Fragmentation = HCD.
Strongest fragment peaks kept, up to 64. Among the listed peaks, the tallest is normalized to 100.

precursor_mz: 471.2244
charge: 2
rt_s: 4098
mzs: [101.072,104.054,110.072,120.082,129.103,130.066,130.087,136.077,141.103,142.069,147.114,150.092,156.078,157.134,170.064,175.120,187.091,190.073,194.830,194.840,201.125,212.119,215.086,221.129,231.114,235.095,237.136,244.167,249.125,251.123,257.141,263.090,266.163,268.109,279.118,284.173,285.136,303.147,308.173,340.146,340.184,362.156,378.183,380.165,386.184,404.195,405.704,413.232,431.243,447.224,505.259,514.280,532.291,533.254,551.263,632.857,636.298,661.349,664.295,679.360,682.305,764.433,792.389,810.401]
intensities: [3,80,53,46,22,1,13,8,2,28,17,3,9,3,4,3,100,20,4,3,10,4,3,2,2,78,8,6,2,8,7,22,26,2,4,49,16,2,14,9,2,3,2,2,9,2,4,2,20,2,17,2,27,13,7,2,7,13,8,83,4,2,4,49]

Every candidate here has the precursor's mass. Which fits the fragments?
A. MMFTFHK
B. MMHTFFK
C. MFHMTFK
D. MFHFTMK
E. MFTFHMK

A (MMFTFHK).

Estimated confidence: almost certain
Fragment assignments:
y5 679.360
immonium M 104.054
a2 235.095
immonium H 110.072
y6 810.401
y2 284.173
immonium F 120.082
y4 532.291
y2-H2O 266.163
y1-H2O 129.103
b2 263.090
y3 431.243
y1 147.114
internal FH 285.136
y1-NH3 130.087
internal FTFH 533.254
y5-H2O 661.349
internal TFH 386.184
internal MF-CO 251.123
internal FH-CO 257.141
y6-H2O 792.389
y6++ 405.704
internal MF 279.118
internal MFT-H2O 362.156
internal MFT 380.165
internal FT-H2O 231.114
y3-H2O 413.232
internal FT-CO 221.129
y4-H2O 514.280
internal FT 249.125
y5++ 340.184